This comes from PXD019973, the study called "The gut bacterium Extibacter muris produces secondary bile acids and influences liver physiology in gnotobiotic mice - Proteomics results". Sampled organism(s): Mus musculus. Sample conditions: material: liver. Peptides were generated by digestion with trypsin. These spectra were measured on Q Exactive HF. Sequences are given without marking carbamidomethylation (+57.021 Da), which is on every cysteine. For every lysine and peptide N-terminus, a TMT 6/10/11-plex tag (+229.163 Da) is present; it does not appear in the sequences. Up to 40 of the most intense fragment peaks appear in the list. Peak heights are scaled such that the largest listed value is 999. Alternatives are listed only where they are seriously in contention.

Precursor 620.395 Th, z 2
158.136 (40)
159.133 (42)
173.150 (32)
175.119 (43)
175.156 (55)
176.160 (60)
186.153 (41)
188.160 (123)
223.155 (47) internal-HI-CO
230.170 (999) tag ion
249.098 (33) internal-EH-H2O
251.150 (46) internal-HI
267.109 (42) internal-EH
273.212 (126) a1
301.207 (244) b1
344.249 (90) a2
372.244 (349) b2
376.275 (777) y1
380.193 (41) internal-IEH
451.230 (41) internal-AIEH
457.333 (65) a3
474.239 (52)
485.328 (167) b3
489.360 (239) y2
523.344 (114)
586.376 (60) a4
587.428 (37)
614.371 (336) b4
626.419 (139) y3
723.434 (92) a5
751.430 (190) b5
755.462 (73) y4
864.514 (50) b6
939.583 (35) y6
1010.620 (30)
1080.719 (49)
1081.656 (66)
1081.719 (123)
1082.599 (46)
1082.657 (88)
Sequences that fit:
  AAIEHIK (99%)
Mods: only the fixed ones
Molecular formula: C51[13C]8H100N12[15N]2O14
Theoretical neutral mass: 1238.7753 Da
Intensity explained: 80%
Bond coverage: 6 of 6
Species: Mus musculus
Precursor neutral mass: 1238.775 Da
Residues the ladder does not order: none